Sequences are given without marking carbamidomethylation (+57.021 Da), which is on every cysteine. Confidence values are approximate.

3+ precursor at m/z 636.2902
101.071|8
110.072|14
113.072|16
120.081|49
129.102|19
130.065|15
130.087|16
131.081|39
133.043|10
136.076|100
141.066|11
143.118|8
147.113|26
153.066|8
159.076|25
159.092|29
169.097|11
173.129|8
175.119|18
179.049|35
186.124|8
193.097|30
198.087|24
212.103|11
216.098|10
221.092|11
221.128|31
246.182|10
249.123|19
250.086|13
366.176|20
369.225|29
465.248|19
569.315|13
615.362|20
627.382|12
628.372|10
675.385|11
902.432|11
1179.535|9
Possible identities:
1. ASGYTFTNYWM(+15.99)HWVK (prob. 0.98)
Formula: C91H119N21O23S | Mass error: -1.1 ppm | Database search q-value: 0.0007 | Observed mass: 1905.849 Da | Order not shown by the fragments: A1-S2, Y4-T7, N8-Y9, W10-M11, H12-W13
Interpreted peaks: 136.076 Imm-Y, 120.081 Imm-F, 131.081 a2, 221.128 internal-TF-CO, 193.097 internal-GY-CO, 159.092 Imm-W, 147.113 y1, 159.076 b2, 198.087 b3-H2O, 249.123 internal-TF, 129.102 y1-H2O, 130.087 y1-NH3, 110.072 Imm-H, 569.315 y4, 902.432 y6, 221.092 internal-GY, 141.066 b2-H2O, 216.098 b3, 246.182 y2, 1179.535 y8

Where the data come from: Protein digestion was performed with trypsin. The mass spectrometer used was Q Exactive HF, with HCD as the fragmentation method.